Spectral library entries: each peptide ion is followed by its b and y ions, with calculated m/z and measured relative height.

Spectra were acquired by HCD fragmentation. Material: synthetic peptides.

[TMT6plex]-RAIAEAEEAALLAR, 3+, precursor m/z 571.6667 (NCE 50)
175.119   999 [y1+]
193.639   390 [b1++]
229.158   230 [b2++]
246.156   210 [y2+]
285.700   120 [b3++]
321.218   150 [b4++]
359.240   250 [y3+]
385.740   609 [b5++]
386.271   70 [b1+]
421.258   210 [b6++]
457.308   120 [b2+]
472.324   160 [y4+]
485.780   420 [b7++]
543.361   220 [y5+]
550.301   500 [b8++]
570.393   100 [b3+]
585.819   160 [b9++]
614.398   250 [y6+]
621.338   10 [b10++]
641.430   90 [b4+]
743.441   140 [y7+]
770.472   250 [b5+]
841.509   50 [b6+]
872.484   50 [y8+]
943.521   60 [y9+]
970.552   90 [b7+]
1099.594   40 [b8+]
1143.600   20 [y11+]
1170.632   20 [b9+]

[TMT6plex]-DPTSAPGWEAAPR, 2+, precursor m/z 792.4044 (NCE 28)
175.119   30 [y1+]
272.172   60 [y2+]
343.209   30 [y3+]
345.197   999 [b1+]
414.246   220 [y4+]
543.298   60 [b3+]
620.309   40 [y12++]
630.330   70 [b4+]
701.367   230 [b5+]
786.389   20 [y7+]
855.441   30 [b7+]
883.442   200 [y8+]
954.479   50 [y9+]
1041.520   50 [b8+]
1142.559   20 [y11+]
1170.563   60 [b9+]
1239.612   410 [y12+]
1241.600   20 [b10+]
1312.637   30 [b11+]

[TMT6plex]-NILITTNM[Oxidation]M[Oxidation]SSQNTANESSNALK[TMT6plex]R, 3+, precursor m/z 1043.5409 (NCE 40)
175.119   180 [y1+]
323.234   10 [y3++]
344.213   659 [b1+]
358.753   20 [y4++]
415.774   20 [y5++]
457.297   719 [b2+]
459.290   30 [y6++]
502.806   70 [y7++]
532.377   60 [y2+]
567.327   20 [y8++]
570.381   999 [b3+]
624.349   20 [y9++]
645.461   40 [y3+]
659.867   70 [y10++]
683.465   619 [b4+]
710.391   30 [y11++]
716.498   40 [y4+]
767.413   20 [y12++]
784.513   240 [b5+]
830.541   50 [y5+]
831.442   20 [y13++]
874.958   30 [y14++]
885.561   100 [b6+]
917.573   70 [y6+]
918.474   20 [y15++]
999.604   130 [b7+]
1004.605   180 [y7+]
1133.648   80 [y8+]
1146.639   20 [b8+]
1247.691   140 [y9+]
1318.728   140 [y10+]
1419.775   90 [y11+]
1533.818   80 [y12+]
1661.877   30 [y13+]
1748.909   30 [y14+]
1835.941   30 [y15+]

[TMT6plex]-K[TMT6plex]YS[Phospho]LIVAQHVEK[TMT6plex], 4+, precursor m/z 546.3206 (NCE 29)
294.218   50 [b1++]
302.697   50 [y3++]
371.226   300 [y4++]
375.749   40 [b2++]
376.276   250 [y1+]
459.249   20 [b3++]
470.774   30 [y6++]
505.318   999 [y2+]
520.309   70 [y7++]
526.965   579 [b9+++]
559.988   220 [b10+++]
572.333   150 [b5++]
576.851   40 [y8++]
603.002   80 [b11+++]
604.387   509 [y3+]
621.867   160 [b6++]
633.393   60 [y9++]
657.385   170 [b7++]
721.415   599 [b8++]
741.446   100 [y4+]
789.944   40 [b9++]

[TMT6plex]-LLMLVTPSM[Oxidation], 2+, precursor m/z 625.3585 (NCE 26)
166.053   90 [y1+]
253.085   90 [y2+]
350.138   729 [y3+]
451.186   140 [y4+]
456.338   20 [b2+]
587.379   60 [b3+]
700.463   140 [b4+]
799.531   350 [b5+]
900.579   999 [b6+]
1084.664   50 [b8+]

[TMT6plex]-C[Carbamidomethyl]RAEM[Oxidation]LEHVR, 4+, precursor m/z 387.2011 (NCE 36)
175.119   410 [y1+]
206.127   250 [y3++]
270.648   10 [y4++]
273.655   110 [b2++]
274.187   519 [y2+]
309.173   110 [b3++]
327.190   10 [y5++]
373.694   999 [b4++]
390.201   40 [b1+]
411.246   450 [y3+]
447.212   170 [b5++]
503.754   20 [b6++]
540.289   170 [y4+]
568.276   20 [b7++]
653.373   40 [y5+]
746.382   30 [b4+]

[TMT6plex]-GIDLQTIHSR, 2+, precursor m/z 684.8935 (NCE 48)
175.119   410 [y1+]
262.151   160 [y2+]
287.192   300 [b1+]
399.210   100 [y3+]
400.276   170 [b2+]
512.294   50 [y4+]
515.303   999 [b3+]
613.342   40 [y5+]
628.387   340 [b4+]
741.400   30 [y6+]
756.445   320 [b5+]
854.484   150 [y7+]
857.493   100 [b6+]
1194.668   30 [b9+]

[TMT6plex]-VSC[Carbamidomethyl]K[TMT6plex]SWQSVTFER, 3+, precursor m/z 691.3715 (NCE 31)
175.119   999 [y1+]
304.162   49 [y2+]
329.239   344 [b1+]
416.271   82 [b2+]
451.230   65 [y3+]
467.283   197 [b4++]
510.799   328 [b5++]
552.278   147 [y4+]
576.301   49 [b3+]
603.839   344 [b6++]
651.346   82 [y5+]
667.868   590 [b7++]
711.384   557 [b8++]
738.378   279 [y6+]
748.907   82 [y10++]
760.918   442 [b9++]
811.442   491 [b10++]
828.922   115 [y11++]
866.437   213 [y7+]
872.438   704 [y12++]
884.976   115 [b11++]
949.498   639 [b12++]
1052.516   115 [y8+]
1139.548   115 [y9+]
1743.869   16 [y12+]

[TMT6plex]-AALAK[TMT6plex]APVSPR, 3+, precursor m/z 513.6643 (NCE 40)
175.119   410 [y1+]
272.172   210 [y2+]
278.166   10 [y5++]
301.207   340 [b1+]
359.204   120 [y3+]
372.244   350 [b2+]
457.315   739 [b5++]
458.272   20 [y4+]
485.328   310 [b3+]
492.834   999 [b6++]
527.832   120 [y8++]
541.360   90 [b7++]
555.325   420 [y5+]
556.366   210 [b4+]
584.374   120 [y9++]
590.895   340 [b8++]
619.893   250 [y10++]
626.362   240 [y6+]
634.411   240 [b9++]
682.937   130 [b10++]
913.624   20 [b5+]
983.620   60 [y7+]
984.661   40 [b6+]
1054.657   80 [y8+]
1167.741   20 [y9+]
1238.778   20 [y10+]

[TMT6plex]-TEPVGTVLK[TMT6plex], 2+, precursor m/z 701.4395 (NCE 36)
331.218   370 [b1+]
376.276   539 [y1+]
460.260   999 [b2+]
471.813   30 [y7++]
489.360   380 [y2+]
557.313   80 [b3+]
588.428   160 [y3+]
656.382   200 [b4+]
689.476   100 [y4+]
713.403   100 [b5+]
746.497   370 [y5+]
814.451   150 [b6+]
845.566   70 [y6+]
913.519   180 [b7+]
942.619   839 [y7+]
1026.603   150 [b8+]
1071.661   140 [y8+]

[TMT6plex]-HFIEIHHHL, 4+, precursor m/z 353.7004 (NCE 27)
132.102   200 [y1+]
184.118   360 [b1++]
203.614   50 [y3++]
257.652   130 [b2++]
269.161   350 [y2+]
272.143   170 [y4++]
314.194   130 [b3++]
328.685   120 [y5++]
336.194   10 [b6+++]
349.191   30 [y8+++]
367.229   999 [b1+]
378.716   450 [b4++]
381.880   30 [b7+++]
393.206   180 [y6++]
406.220   300 [y3+]
427.567   50 [b8+++]
435.258   50 [b5++]
449.748   200 [y7++]
503.787   150 [b6++]
514.298   519 [b2+]
523.283   50 [y8++]
543.279   140 [y4+]
572.317   90 [b7++]
627.382   110 [b3+]
656.363   70 [y5+]
756.424   360 [b4+]
785.405   110 [y6+]
869.508   270 [b5+]
1006.567   140 [b6+]

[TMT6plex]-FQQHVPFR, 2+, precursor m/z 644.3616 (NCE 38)
175.119   949 [y1+]
322.187   60 [y2+]
377.239   380 [b1+]
385.711   390 [b4++]
419.240   919 [y3+]
435.245   110 [b5++]
483.772   20 [b6++]
505.297   410 [b2+]
518.309   240 [y4+]
633.356   879 [b3+]
655.367   210 [y5+]
770.415   999 [b4+]
783.426   120 [y6+]
869.483   430 [b5+]
911.485   230 [y7+]